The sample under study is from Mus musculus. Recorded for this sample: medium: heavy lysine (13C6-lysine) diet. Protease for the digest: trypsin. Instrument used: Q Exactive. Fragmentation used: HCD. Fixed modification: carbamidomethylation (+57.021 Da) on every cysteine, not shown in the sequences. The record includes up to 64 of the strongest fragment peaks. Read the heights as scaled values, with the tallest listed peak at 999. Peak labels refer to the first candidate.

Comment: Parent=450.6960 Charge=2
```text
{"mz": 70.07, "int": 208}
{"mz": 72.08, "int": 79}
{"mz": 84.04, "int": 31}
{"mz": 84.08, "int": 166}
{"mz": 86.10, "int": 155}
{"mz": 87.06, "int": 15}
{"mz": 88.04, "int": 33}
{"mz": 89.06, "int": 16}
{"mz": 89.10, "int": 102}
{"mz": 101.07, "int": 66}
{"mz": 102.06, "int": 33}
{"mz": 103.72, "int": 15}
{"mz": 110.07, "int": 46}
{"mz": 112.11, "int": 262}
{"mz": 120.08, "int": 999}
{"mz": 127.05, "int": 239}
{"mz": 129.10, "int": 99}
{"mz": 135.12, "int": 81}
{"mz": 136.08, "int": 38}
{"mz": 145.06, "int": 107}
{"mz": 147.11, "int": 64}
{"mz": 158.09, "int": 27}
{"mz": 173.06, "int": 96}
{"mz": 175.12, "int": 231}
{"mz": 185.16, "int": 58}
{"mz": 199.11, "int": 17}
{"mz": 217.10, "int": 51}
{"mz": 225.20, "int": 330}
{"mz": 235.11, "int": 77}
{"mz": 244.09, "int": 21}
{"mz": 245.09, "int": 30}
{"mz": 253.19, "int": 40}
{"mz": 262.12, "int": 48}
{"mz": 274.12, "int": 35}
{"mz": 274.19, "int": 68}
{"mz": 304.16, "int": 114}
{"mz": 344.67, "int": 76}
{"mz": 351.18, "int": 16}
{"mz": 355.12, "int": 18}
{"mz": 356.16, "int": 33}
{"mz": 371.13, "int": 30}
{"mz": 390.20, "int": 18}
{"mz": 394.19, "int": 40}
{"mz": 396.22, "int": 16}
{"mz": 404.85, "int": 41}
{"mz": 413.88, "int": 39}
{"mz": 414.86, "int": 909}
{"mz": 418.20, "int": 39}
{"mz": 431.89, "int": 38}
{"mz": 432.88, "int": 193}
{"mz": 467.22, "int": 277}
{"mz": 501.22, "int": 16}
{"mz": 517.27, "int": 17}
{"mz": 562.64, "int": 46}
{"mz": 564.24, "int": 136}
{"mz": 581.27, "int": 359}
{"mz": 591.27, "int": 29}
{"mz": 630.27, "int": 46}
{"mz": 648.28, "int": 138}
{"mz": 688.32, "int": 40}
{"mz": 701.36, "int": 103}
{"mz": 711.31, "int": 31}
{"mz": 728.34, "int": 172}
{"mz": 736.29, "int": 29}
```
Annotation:
- immonium E-H2O, 84.04
- immonium N, 87.06
- immonium D, 88.04
- immonium E, 102.06
- immonium F, 120.08
- immonium Y, 136.08
- a2, 145.06
- y1-NH3, 158.09
- b2, 173.06
- y1, 175.12
- y2, 304.16
- y5-NH3^2+, 356.16
- y3, 467.22
- y4-NH3, 564.24
- y4, 581.27
- y5-NH3, 711.31
- y5, 728.34
Peptide matches:
1) GDFNYER (0.99)
Mods: none
Chemical formula: C39H53N11O14
Theoretical neutral mass: 899.3773 Da
Matched intensity: 39%
Bond coverage: 5 of 6
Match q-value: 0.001
Organism: Mus musculus
Measured neutral mass: 899.377 Da